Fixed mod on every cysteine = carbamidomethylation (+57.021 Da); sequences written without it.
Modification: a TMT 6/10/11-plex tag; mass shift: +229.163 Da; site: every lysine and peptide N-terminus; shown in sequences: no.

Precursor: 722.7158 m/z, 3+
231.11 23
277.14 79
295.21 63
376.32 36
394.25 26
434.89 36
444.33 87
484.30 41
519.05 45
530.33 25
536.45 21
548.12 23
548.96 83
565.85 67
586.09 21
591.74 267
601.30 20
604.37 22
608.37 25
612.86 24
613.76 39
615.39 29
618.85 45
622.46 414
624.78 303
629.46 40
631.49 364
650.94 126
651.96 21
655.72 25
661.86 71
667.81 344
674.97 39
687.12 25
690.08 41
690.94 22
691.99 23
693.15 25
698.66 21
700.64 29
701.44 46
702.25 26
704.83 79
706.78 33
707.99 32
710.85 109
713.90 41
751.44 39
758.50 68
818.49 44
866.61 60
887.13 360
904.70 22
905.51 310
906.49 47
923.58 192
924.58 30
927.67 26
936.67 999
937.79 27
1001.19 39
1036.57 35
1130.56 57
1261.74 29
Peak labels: 295.21 [y(2)] | 394.25 [y(3)] | 751.44 [y(4)] | 866.61 [y(5)] | 923.58 [y(6)] | 1036.57 [y(7)] | 1261.74 [y(9)] | 631.49 [y(9)++] | 674.97 [y(10)++] | 444.33 [b(2)] | 818.49 [b(6)] | 905.51 [b(7)] | 1130.56 [b(9)] | 565.85 [b(9)++] | 622.46 [b(10)++] | 650.94 [b(11)++] | 887.13 [b(13)++] | 936.67 [b(14)++] | 1001.19 [b(15)++] | 277.14 [y(2)-H2O] | 924.58 [y(6) M+1]
Call: DVEGSTSPQIGDKVEF
Conf.: secure
PTMs: only the fixed ones; Chemical formula: C89[13C]8H154N20[15N]2O33; Error: -0.1 ppm; Bond coverage: 10 of 15; Species: Homo sapiens; Measured neutral mass: 2165.126 Da; Termini: one end was not made by the enzyme; Stretches of unproven order: D1-V2, E3-T6, P8-Q9

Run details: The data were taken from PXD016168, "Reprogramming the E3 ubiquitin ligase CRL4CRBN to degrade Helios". The sample is from Homo sapiens. Experimental condition: run type: fraction series; strain: Jurkat; material: cells; health: T-cell acute lymphoblastic leukemia cell line; time: 4 hours; tmt channels: vehicle (DMSO) x3, ALV1 1 µM, ALV2 1 µM; fraction: 24. Protease: trypsin. The spectra come from Orbitrap Fusion Lumos, and fragmentation was by CID. MS2 resolution: low (0.5 m/z tolerance).